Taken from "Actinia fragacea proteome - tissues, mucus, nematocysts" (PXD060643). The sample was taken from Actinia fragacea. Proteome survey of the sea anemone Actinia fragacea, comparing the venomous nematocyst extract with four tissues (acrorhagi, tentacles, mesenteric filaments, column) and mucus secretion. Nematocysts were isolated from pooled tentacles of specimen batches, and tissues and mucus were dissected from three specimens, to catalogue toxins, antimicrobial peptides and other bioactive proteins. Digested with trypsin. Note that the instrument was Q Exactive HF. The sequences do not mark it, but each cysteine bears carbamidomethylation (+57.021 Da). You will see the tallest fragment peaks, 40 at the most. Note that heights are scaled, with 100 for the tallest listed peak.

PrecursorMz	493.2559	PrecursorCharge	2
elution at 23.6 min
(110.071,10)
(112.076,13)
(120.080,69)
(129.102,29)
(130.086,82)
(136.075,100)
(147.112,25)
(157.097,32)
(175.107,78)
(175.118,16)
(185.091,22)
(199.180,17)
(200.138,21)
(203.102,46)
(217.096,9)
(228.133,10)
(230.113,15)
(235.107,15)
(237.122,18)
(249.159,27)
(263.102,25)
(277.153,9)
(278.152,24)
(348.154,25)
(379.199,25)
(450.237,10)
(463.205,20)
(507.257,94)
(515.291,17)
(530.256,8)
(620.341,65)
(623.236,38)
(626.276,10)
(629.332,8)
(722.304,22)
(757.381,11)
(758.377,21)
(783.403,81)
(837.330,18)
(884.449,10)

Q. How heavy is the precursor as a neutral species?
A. Multiplying (m/z − 1.00728) by 2 gives a neutral mass of 984.497 Da.

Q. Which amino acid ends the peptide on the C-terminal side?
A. It is lysine (K).

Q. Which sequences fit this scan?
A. TTYIGATMK 0.99

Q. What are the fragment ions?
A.
y1	147.112
y2	278.152
y3	379.199
y4	450.237
y5	507.257
y6	620.341
y7	783.403
y8	884.449
b2	203.102
y1-H2O	129.102
y1-NH3	130.086
b2-H2O	185.091
b3-H2O	348.154
a2	175.107
GAT internal	230.113
YI-CO internal	249.159
YI internal	277.153
Imm-Y	136.075

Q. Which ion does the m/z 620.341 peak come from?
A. The ion at m/z 620.341 is y6, corresponding to the last 6 residues (IGATMK), charge 1+.

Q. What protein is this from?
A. Peptidyl-glycine alpha-amidating monooxygenase B-like isoform X1 (LOC116290559, A0A6P8HEP5, Actinia tenebrosa), residues 298 to 306.